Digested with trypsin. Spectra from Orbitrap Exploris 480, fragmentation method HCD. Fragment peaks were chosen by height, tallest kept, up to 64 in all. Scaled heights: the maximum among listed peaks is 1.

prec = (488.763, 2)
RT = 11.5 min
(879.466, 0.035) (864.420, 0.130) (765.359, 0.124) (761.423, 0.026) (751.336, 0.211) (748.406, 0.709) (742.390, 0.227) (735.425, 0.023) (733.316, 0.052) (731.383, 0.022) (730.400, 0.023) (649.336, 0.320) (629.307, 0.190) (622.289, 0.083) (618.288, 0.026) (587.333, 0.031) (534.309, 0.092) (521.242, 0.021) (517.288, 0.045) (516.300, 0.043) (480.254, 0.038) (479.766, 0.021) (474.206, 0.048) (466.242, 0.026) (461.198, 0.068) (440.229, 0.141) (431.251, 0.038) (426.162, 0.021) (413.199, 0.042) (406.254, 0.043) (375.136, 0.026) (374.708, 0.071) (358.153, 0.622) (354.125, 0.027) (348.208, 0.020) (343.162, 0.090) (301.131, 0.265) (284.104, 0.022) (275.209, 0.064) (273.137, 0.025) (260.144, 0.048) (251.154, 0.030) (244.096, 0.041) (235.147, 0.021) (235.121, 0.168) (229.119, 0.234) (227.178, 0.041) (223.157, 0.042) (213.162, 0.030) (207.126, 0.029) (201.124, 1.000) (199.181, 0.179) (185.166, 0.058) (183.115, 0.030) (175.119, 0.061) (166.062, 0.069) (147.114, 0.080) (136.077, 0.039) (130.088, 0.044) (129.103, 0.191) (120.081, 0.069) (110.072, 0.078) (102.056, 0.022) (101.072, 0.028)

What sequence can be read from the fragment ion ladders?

In neutral form, the 2+ precursor at m/z 488.763 has a mass of 975.511 Da.

Reading the y ions from the C-terminus, with water plus a proton (19.018) as the start:
y1 147.114: +128.096 = K
y2 275.209: +128.095 = K
y3 406.254: +131.045 = M
y4 534.309: +128.055 = Q
y5 649.336: +115.027 = D
y6 748.406: +99.070 = V
Going from the last y ion to the whole peptide (MH+): 228.11 = a gap that fits D + L/I, or E + V, or M + P (order open)

What the steps support is (228.11 Da)VDQMKK; they leave the rest open.

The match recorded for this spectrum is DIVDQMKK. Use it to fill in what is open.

- DI: calculated 228.111, observed 228.11
The peptide's calculated mass is 975.506 Da.

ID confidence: confident, 99%
Ions assigned:
147.114	y1
275.209	y2
406.254	y3
534.309	y4
649.336	y5
748.406	y6
374.708	y6^2
431.251	y7^2
229.119	b2
129.103	y1-18
130.088	y1-17
516.300	y4-18
517.288	y4-17
730.400	y6-18
731.383	y6-17
201.124	a2
480.254	parent-17^2
185.166	internal IV-28
213.162	internal IV
244.096	internal DQ
260.144	internal MK
343.162	internal VDQ
375.136	internal DQM
474.206	internal VDQM
101.072	Q immonium